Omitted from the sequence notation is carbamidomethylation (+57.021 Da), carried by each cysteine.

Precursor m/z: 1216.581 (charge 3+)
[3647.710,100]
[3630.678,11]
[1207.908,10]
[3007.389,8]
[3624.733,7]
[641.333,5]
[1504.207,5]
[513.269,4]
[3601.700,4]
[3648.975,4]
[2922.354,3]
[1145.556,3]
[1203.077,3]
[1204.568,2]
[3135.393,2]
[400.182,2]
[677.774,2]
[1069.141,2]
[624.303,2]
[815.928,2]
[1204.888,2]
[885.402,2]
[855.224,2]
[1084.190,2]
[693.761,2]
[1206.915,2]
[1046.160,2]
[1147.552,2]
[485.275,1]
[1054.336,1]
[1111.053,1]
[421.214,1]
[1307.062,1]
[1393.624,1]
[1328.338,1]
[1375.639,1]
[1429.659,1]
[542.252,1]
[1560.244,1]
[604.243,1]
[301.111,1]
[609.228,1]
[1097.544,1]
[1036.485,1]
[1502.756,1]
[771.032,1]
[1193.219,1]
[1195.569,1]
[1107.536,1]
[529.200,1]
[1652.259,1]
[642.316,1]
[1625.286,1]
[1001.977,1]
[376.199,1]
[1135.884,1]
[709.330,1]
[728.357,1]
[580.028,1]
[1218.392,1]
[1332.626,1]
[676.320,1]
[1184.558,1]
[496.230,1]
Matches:
* VDNALQSGNSQESVT(fo)EQDSKDSTYSLSSTLTLSK (prob. 0.15)
* VDNALQSGNSQESVTEQDS(fo)KDSTYSLSSTLTLSK (prob. 0.15)
* VDNALQSGNSQES(fo)VTEQDSKDSTYSLSSTLTLSK (prob. 0.10)
Too few site-determining ions to place the modification firmly.
Neutral mass: 3646.721 Da
Peak identities, taking the likeliest candidate:
b4: 400.182
a5: 485.275
b5: 513.269
b6-NH3: 624.303
b6: 641.333
b7: 728.357
y15++: 815.928
y19-H2O++: 1036.485
y22++: 1203.077
b14: 1429.659
y14: 1502.756
y28++: 1504.207
y28: 3007.389
y29: 3135.393
precursor: 3647.710

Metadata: Digestion was done with trypsin. Which instrument? Q Exactive.